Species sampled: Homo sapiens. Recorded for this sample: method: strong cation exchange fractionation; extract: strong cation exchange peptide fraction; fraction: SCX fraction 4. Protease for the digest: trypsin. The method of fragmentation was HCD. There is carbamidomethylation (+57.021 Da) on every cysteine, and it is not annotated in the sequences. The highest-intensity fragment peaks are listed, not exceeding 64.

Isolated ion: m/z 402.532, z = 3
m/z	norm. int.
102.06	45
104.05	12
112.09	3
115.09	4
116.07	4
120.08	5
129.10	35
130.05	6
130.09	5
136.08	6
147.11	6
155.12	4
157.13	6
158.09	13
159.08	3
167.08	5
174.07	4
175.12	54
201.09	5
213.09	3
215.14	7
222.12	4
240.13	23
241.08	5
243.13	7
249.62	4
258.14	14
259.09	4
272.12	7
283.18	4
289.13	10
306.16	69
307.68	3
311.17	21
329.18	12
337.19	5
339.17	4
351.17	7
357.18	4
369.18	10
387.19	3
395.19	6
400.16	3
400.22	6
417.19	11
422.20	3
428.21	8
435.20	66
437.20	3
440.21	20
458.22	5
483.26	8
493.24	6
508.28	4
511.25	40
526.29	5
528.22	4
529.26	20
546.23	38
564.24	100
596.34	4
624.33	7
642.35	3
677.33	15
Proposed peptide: EKEAALEEMR (near certain)
Modifications: none
Chemical formula: C49H84N14O19S
Calculated monoisotopic mass: 1204.5758 Da
Species: Homo sapiens
Precursor neutral mass: 1204.574 Da
Peak annotations:
175.12	y1
306.16	y2
435.20	y3
564.24	y4
677.33	y5
339.17	y5^2+
258.14	b2
387.19	b3
458.22	b4
529.26	b5
642.35	b6
158.09	y1-17
289.13	y2-17
417.19	y3-18
546.23	y4-18
240.13	b2-18
369.18	b3-18
440.21	b4-18
511.25	b5-18
624.33	b6-18
102.06	a1
201.09	int EA
215.14	int LE-28
241.08	int EE-18
243.13	int LE
259.09	int EE
272.12	int EAA
311.17	int KEA-18
329.18	int KEA
400.22	int KEAA
104.05	immonium M
112.09	immonium R-17